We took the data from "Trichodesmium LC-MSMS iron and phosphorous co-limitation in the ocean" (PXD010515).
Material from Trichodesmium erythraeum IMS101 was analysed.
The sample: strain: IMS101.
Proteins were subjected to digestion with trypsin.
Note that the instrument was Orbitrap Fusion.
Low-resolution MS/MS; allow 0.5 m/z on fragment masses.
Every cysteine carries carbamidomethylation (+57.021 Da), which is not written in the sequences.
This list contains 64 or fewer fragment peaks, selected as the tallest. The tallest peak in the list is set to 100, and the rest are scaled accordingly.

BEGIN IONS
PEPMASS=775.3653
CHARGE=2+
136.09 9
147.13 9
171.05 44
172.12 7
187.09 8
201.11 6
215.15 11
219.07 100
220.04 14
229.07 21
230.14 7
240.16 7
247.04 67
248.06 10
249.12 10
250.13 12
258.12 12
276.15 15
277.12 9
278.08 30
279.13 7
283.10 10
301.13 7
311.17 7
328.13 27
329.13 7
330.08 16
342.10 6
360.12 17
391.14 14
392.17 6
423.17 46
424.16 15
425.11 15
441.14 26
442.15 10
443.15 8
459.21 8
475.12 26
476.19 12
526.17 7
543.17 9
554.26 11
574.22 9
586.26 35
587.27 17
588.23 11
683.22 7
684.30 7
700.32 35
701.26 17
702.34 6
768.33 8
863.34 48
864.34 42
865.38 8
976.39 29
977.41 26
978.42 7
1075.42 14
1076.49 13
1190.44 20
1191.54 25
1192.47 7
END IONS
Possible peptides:
#1 DMIDVLYNYFEK, probability 99%
Formula: C72H104N14O22S
Calculated mass: 1548.7170 Da
Precursor error: -0.6 ppm
Explained intensity: 53%
Bonds covered: 10 of 11
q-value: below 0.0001
Organism: Trichodesmium erythraeum
Order taken from the database: D1-M2
Annotation: 136.09 is imm(Y); 147.13 is y1; 219.07 is a2; 229.07 is b2-H2O; 247.04 is b2; 258.12 is y2-H2O; 276.15 is y2; 342.10 is b3-H2O; 360.12 is b3; 423.17 is y3; 424.16 is y3 isotope; 475.12 is b4; 476.19 is b4 isotope; 574.22 is b5; 586.26 is y4; 587.27 is y4 isotope; 683.22 is y5-NH3; 700.32 is y5; 701.26 is y5 isotope; 863.34 is y6; 976.39 is y7; 1075.42 is y8; 1190.44 is y9